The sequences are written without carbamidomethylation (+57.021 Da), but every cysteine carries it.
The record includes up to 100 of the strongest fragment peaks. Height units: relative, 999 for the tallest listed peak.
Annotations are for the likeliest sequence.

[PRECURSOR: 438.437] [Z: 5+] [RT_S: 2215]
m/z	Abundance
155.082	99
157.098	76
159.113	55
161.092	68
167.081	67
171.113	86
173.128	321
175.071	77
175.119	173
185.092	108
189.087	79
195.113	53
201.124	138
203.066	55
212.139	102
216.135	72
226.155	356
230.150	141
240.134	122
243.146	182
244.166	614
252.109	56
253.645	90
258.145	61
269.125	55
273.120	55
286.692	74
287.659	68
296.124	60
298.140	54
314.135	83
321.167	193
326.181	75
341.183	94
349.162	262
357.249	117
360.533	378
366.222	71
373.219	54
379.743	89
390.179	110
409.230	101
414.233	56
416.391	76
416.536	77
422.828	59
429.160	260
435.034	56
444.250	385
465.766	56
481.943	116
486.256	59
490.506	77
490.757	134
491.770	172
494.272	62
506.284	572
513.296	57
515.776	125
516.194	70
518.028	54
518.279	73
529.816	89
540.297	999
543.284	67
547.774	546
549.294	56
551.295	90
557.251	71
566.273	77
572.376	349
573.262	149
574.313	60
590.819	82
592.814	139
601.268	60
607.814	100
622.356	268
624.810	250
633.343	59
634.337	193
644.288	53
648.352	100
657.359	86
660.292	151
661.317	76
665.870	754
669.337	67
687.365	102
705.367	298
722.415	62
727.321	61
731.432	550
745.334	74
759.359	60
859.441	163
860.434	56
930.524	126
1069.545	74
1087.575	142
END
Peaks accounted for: 244.166 y2 +PK, 357.249 y3 +L, 572.376 y5 +SK, 286.692 y5^2, 379.743 y7^2 +SV, 930.524 y9 +GD, 465.766 y9^2, 529.816 y10^2 +K, 622.356 y12^2 +GQ, 665.870 y13^2 +S, 444.250 y13^3, 722.415 y14^2 +L, 481.943 y14^3, 549.294 y16^3 +DS, 230.150 b2 +TK, 414.233 b4 +PS, 745.334 b7 +EDS, 759.359 b15^2, 226.155 y2-H2O, 657.359 y13-NH3^2, 212.139 b2-H2O, 727.321 b7-H2O, 557.251 b11-NH3^2, 435.034 prec-NH3^5, 240.134 LSG-H2O internal, 258.145 LSG internal, 273.120 SGQ internal, 296.124 PSE-H2O internal, 314.135 PSE internal, 429.160 PSED internal, 516.194 PSEDS internal
Possible peptides:
1. TKPSEDSLSGQKGDSVSKLPK | 99%
Modified residues: none
Elemental formula: C92H158N26O35
Monoisotopic mass: 2187.1383 Da
Protein: RNA-binding protein FXR2 (FXR2, P51116)
Taxon: Homo sapiens
Stretches of unproven order: T1-K2, P3-S4, D6-S7, G10-Q11, G13-D14, S17-K18, P20-K21

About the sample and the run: The sample was prepared from Homo sapiens. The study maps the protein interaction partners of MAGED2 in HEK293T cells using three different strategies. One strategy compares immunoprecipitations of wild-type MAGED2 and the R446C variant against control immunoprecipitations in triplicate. Cleaved with trypsin. The spectra were recorded with HCD fragmentation.